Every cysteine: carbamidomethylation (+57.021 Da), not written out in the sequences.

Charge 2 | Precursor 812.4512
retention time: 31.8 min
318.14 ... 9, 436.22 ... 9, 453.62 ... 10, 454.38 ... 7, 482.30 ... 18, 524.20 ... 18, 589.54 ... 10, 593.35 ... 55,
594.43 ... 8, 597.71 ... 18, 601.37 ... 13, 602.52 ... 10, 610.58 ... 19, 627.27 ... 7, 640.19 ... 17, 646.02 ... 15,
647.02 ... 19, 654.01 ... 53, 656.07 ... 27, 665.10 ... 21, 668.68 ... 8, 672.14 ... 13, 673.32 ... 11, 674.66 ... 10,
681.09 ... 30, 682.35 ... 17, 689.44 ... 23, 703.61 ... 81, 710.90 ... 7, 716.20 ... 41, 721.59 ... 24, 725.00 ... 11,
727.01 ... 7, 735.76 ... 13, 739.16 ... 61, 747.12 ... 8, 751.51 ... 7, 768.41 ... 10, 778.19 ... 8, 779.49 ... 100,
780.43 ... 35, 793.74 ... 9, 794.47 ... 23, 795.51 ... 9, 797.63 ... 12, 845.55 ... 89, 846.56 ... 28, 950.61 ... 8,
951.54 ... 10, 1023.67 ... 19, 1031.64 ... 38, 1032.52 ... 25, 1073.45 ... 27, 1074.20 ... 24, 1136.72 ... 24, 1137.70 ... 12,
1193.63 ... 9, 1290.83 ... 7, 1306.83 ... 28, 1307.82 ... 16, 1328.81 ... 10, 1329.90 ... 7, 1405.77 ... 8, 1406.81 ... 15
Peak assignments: {"318.14": "y3", "593.35": "b6", "594.43": "b6 13C", "601.37": "y6", "654.01": "b12++", "703.61": "b13++", "739.16": "b14++", "751.51": "a7", "779.49": "b7", "780.43": "b7 13C", "845.55": "y8", "846.56": "y8 13C", "1023.67": "b9", "1031.64": "y9", "1032.52": "y9 13C", "1136.72": "b10", "1137.70": "b10 13C", "1193.63": "b11", "1306.83": "b12", "1307.82": "b12 13C", "1405.77": "b13"}
Proposed peptides: {"SHLAALWPFLGIVAE": 0.99}
Modified residues: none
Matched intensity: 54%
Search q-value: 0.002
Cleavage: one end was not made by the enzyme
Order not fixed by the main ion series: S1-L6, P8-F9

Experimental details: The sample is from Homo sapiens. Recorded for this sample: strain: U1 (HIV-1 infected promonocytic cell line); material: cell lysate, PMA-differentiated monocyte-derived macrophages; treatment: biotinylated cannabidiol bait; extract: streptavidin pull-down, low salt wash (TNE50 + 0.1% NP40). Proteolysis: trypsin. Which instrument and fragmentation? Orbitrap Fusion and CID. Fragment m/z values are accurate only to about 0.5.